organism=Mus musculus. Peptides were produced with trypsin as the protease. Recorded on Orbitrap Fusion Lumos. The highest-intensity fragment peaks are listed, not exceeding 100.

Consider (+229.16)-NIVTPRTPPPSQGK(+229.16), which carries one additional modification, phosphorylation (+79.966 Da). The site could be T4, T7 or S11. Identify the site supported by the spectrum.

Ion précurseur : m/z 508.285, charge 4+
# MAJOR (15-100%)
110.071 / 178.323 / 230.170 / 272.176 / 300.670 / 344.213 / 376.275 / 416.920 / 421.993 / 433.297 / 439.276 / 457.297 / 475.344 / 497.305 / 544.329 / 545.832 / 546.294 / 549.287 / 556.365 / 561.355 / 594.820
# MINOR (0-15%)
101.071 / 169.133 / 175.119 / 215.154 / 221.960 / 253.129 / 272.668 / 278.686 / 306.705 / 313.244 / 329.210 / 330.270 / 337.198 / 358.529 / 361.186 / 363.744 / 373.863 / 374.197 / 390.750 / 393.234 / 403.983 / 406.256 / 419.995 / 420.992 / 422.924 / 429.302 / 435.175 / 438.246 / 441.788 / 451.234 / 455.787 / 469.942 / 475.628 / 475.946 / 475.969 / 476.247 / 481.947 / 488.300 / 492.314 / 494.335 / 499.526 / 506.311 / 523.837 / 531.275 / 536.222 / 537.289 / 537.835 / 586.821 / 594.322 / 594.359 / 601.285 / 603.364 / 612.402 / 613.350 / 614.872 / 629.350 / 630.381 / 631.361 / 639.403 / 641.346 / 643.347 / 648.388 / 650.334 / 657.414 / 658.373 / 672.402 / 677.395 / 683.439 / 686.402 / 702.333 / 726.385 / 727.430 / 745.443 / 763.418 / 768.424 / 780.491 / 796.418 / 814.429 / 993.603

The answer is T7, corresponding to (+229.16)-NIVTPRT(+79.97)PPPSQGK(+229.16). Looking at b6++ at 455.787 and b4 at 657.414, the match is with T7, not with T4. Looking at b7++ at 546.294, b8++ at 594.820 and y4 at 648.388, the match is with T7, not with S11.

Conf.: secure
Assignments: 101.07 = immonium Q | 230.17 = tag ion | 272.67 = y3-NH3++ | 344.21 = b1 | 376.28 = y1 | 429.30 = a2 | 433.30 = y2 | 435.18 = internal PRT(+79.97) | 455.79 = b6++ | 457.30 = b2 | 497.31 = b7-H3PO4++ | 536.22 = internal TPRT(+79.97) | 537.29 = b7-H2O++ | 544.33 = y3-NH3 | 545.83 = b8-H3PO4++ | 546.29 = b7++ | 556.37 = b3 | 561.36 = y3 | 594.36 = b9-H3PO4++ | 594.82 = b8++ | 630.38 = y4-H2O | 631.36 = y4-NH3 | 639.40 = b4-H2O | 643.35 = b9++ | 648.39 = y4 | 657.41 = b4 | 686.40 = b11-H3PO4++ | 726.39 = b11-H2O++ | 727.43 = y5-H2O | 745.44 = y5 | 993.60 = b7-H3PO4